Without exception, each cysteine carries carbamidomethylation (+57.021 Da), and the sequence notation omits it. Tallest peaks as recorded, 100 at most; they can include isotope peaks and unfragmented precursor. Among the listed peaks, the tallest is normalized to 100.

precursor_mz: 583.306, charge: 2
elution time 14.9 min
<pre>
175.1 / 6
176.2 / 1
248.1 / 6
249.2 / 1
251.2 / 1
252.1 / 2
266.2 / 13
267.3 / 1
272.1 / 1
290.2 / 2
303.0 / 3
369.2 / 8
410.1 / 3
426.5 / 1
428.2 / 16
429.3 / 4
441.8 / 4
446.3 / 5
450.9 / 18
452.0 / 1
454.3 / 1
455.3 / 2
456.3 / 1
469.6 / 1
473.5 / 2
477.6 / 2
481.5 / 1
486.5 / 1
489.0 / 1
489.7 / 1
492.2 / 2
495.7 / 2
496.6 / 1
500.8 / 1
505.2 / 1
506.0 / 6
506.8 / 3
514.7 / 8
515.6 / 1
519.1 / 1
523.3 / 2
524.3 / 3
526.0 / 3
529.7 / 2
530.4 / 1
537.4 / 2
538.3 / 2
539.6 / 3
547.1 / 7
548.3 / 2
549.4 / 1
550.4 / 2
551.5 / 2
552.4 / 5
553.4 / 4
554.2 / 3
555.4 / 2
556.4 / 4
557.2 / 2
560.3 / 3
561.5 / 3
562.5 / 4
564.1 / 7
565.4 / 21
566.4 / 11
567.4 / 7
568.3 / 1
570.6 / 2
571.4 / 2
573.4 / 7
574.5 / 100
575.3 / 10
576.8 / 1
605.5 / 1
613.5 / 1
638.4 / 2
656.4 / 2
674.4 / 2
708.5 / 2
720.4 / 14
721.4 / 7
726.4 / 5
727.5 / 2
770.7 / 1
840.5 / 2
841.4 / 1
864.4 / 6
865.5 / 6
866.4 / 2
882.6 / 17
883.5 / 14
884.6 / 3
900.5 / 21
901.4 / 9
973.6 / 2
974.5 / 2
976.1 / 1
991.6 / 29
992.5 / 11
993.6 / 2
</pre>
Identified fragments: y1 +R = 175.1 | y3 +RD = 446.3 | y7 = 900.5 | y7++ = 450.9 | y8++ +K = 514.7 | b2 +HK = 266.2 | b6 = 720.4 | b8 +RD = 991.6 | y3-H2O = 428.2 | y5-H2O = 656.4 | b2-H2O = 248.1 | parent-H2O++ = 574.5 | b6 iso1 = 721.4 | y7 iso1 = 901.4 | b8 iso1 = 992.5
ID: HKPELDRDR
Probability: 0.99
Also possible: nothing close
Chemical formula: C48H80N18O16
Calculated monoisotopic mass: 1164.6000 Da
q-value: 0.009
Observed mass: 1164.597 Da
Stretches of unproven order: P3-D6, R7-D8

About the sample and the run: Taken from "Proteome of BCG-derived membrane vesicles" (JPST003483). The sample was obtained from Mycobacterium tuberculosis variant bovis BCG. Conditions of this sample: strain: BCG; material: membrane vesicles; extract: SDS-PAGE in-gel tryptic digest. Cleaved with trypsin. Instrument | LTQ Orbitrap Velos Pro. The fragment scans are low resolution (about ±0.5 m/z).